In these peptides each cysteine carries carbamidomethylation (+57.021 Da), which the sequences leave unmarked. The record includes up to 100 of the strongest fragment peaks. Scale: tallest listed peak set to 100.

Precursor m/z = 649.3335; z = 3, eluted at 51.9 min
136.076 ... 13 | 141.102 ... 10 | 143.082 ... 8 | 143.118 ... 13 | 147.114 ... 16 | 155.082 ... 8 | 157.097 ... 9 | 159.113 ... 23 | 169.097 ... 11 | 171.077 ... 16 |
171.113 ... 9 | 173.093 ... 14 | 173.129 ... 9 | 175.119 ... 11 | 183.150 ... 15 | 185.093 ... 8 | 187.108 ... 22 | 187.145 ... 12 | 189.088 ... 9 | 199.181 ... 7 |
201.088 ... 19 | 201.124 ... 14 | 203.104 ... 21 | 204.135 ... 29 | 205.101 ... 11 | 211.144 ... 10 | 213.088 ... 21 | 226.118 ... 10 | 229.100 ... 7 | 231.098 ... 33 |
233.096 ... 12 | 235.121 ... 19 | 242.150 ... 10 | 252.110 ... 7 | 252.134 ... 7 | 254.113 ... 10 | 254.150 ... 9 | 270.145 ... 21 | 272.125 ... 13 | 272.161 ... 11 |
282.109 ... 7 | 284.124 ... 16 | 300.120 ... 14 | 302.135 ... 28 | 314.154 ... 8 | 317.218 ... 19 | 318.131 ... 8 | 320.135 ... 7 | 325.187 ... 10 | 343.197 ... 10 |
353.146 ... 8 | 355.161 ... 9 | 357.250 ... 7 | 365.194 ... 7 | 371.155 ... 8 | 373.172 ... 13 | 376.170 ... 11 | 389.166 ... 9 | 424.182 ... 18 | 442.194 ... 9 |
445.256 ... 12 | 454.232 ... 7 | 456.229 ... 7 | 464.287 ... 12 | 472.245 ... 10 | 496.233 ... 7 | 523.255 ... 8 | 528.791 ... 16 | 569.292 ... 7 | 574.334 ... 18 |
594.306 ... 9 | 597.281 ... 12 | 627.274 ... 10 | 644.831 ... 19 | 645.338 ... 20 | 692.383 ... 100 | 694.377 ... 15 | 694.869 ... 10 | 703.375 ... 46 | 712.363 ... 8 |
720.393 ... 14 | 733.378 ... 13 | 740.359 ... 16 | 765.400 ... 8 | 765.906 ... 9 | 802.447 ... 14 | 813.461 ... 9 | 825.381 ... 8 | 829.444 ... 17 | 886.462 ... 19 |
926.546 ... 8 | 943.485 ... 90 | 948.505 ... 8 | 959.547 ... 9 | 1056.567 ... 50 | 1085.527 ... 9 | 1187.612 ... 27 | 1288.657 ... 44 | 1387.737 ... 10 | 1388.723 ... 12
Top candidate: VSTEAAVTMLGGHPMFLGK [0.99]
Elemental formula: C86H140N22O25S2
Calculated monoisotopic mass: 1944.9801 Da
Share of listed intensity explained: 53%
Protein match: Ornithine carbamoyltransferase, mitochondrial (FUG_LOCUS356270, A0A2H3FK17)
Position in protein: 87-105
Species: Gibberella zeae
Precursor neutral mass: 1944.979 Da
What each peak is:
  147.114 y1
  159.113 y3^2
  169.097 b2-H2O
  187.108 b2
  204.135 y2
  242.150 internal AAV
  252.110 internal GGH
  254.113 internal EAA-H2O
  254.150 internal AVT-H2O
  270.145 b3-H2O
  272.125 internal EAA
  272.161 internal AVT
  284.124 internal TEA-H2O
  300.120 internal STE-H2O
  302.135 internal TEA
  317.218 y3
  318.131 internal STE
  343.197 internal AAVT
  365.194 internal LGGH
  373.172 internal TEAA
  376.170 internal PMF
  389.166 internal STEA
  464.287 y4
  472.245 y9^2
  528.791 y10^2
  594.306 y11^2
  644.831 y12^2
  645.338 y12^2 13C
  692.383 y6
  694.377 y13^2
  765.400 y15^2
  765.906 y15^2 13C
  829.444 y7
  886.462 y8
  943.485 y9
  1056.567 y10
  1187.612 y11
  1288.657 y12
  1387.737 y13

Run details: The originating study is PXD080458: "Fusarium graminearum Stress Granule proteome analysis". Species of origin: Fusarium graminearum. Experimental condition: extract: stress granule-enriched fraction. The protease used was trypsin. The experiment used Q Exactive as its mass spectrometer.